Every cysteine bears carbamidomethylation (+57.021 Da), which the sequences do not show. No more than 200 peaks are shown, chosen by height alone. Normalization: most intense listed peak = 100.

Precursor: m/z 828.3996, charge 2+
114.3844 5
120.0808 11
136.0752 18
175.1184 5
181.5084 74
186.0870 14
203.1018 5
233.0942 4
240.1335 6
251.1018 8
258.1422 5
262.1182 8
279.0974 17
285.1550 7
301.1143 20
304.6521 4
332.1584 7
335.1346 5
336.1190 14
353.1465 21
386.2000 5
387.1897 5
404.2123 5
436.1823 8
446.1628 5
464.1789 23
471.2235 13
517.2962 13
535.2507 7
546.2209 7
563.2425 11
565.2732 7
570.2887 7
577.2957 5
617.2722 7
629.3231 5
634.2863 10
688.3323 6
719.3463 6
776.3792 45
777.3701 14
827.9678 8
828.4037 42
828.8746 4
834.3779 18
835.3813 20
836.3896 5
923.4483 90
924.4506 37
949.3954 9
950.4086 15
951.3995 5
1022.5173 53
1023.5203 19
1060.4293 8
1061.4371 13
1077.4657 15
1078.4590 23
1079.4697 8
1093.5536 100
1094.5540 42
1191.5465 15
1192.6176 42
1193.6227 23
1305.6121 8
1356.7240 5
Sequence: YDGQVAVFGSDLQEK
Assignment confidence: 0.99
Mods: none
Chemical formula: C73H110N18O26
Error: +0.5 ppm
Intensity explained: 65%
Cleavages seen: 10 of 14
Organism: Homo sapiens
Measured neutral mass: 1654.785 Da
Ion assignments:
1093.5536 → y10
923.4483 → y8
1022.5173 → y9
776.3792 → y7
828.4037 → prec++
1192.6176 → y11
1094.5540 → y10 13C
924.4506 → y8 13C
1193.6227 → y11 13C
464.1789 → b4
301.1143 → DGQ internal
1023.5203 → y9 13C
136.0752 → immonium Y
279.0974 → b2
186.0870 → GQ internal
336.1190 → b3
517.2962 → y4
120.0808 → immonium F
563.2425 → b5
634.2863 → b6
251.1018 → a2
436.1823 → a4
285.1550 → GQV internal
535.2507 → a5
546.2209 → b5-NH3
719.3463 → y6
258.1422 → y2-H2O
404.2123 → y3
387.1897 → y3-NH3
386.2000 → y3-H2O
446.1628 → b4-H2O

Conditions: The sample was taken from Homo sapiens. Sample conditions: strain: HEK293T; material: cells; genotype: overexpression of FLAG-tagged LARS; extract: anti-FLAG affinity purification, in-gel digest of LARS band. Proteolytic enzyme: trypsin. Measured on Orbitrap Eclipse.